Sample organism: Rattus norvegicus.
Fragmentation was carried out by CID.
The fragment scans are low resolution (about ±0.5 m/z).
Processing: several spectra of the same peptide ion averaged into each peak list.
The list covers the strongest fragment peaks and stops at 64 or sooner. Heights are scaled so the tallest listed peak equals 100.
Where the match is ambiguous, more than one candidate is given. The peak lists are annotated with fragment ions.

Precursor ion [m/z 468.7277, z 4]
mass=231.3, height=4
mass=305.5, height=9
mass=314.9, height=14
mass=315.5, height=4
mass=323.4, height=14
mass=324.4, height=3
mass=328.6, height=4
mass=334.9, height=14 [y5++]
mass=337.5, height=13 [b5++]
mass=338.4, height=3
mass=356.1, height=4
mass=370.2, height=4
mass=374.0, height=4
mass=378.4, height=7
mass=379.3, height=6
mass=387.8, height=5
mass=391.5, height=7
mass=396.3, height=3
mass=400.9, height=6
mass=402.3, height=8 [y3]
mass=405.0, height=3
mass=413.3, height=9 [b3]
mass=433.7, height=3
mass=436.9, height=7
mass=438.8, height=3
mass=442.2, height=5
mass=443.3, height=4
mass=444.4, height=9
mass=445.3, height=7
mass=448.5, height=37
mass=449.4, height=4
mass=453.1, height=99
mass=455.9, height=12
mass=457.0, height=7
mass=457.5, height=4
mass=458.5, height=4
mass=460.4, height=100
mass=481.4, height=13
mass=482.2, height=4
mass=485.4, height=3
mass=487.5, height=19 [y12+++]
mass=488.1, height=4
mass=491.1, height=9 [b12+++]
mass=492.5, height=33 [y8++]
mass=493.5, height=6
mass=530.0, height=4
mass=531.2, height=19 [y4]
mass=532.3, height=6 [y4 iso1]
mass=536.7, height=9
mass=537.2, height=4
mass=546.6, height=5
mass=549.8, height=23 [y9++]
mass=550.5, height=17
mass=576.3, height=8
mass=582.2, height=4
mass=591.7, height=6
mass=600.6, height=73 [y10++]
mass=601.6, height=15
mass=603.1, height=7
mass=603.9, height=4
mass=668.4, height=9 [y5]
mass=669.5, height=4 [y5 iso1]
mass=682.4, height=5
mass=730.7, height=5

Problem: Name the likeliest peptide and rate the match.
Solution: KHM[+15.9949]PYTDAMIHEVQR (confidence 99%)

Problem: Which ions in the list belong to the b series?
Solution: b3, b5 and b12.

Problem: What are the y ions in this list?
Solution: y3, y4, y5, y8, y9, y10 and y12.

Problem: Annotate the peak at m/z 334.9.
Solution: The peak at m/z 334.9 belongs to y5++, i.e. the last 5 residues (HEVQR), charge 2+.

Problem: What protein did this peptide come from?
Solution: Cytochrome P450 2C7 (Cyp2c7, P05179), residues 343 to 357.